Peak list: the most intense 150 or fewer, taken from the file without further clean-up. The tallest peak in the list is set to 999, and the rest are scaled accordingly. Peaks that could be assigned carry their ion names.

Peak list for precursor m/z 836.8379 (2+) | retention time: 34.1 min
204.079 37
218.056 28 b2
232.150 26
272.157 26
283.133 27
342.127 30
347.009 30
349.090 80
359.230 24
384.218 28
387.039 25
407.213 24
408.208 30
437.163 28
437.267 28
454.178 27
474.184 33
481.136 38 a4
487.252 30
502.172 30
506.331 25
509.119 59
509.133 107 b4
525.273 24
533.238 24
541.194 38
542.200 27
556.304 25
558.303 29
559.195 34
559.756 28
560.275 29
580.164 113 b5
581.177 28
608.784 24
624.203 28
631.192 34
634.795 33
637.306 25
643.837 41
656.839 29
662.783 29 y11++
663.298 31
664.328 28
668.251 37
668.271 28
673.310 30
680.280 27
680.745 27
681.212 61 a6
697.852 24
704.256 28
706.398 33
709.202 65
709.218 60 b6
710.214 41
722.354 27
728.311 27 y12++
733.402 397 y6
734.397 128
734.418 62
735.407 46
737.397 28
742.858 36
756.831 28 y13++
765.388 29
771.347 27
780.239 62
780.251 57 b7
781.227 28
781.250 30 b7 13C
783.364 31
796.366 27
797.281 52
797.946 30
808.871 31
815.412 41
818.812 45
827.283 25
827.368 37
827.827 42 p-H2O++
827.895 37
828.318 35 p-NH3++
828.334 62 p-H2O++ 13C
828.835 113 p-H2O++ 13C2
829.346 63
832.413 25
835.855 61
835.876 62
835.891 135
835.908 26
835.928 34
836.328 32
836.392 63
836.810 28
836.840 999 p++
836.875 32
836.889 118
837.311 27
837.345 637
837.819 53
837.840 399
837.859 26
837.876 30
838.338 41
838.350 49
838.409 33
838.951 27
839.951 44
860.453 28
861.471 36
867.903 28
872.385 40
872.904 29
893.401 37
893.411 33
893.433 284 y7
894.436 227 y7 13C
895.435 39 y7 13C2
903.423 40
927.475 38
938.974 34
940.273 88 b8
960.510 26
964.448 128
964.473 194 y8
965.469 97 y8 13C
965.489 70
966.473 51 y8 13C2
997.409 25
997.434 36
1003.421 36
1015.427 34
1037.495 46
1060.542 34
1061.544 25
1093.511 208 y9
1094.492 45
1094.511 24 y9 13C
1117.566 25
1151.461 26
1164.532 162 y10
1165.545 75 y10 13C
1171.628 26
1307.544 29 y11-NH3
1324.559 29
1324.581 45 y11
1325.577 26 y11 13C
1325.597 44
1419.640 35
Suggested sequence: C[+57.0215]GMC[+57.0215]AEAC[+57.0215]PYNAIR - very strong
PTMs: carbamidomethylation on C1, carbamidomethylation on C4 and carbamidomethylation on C8; Theoretical neutral mass: 1671.6626 Da; Precursor error: -0.8 ppm; Matched intensity: 41%; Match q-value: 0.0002; Protein: CoB--CoM heterodisulfide reductase iron-sulfur subunit A (NEF87_004621, A0ABY6HYB2); Neutral mass: 1671.661 Da; Order not fixed by the main ion series: P9-R14

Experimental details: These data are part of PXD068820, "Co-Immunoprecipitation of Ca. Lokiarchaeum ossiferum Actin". Material from Candidatus Lokiarchaeum ossiferum was analysed. Conditions of this sample: material: formaldehyde-crosslinked cell lysate; treatment: IgG beads (control); extract: immunoprecipitation, on-bead digest. The peptides come from proteins digested with trypsin. Spectrometer: timsTOF HT.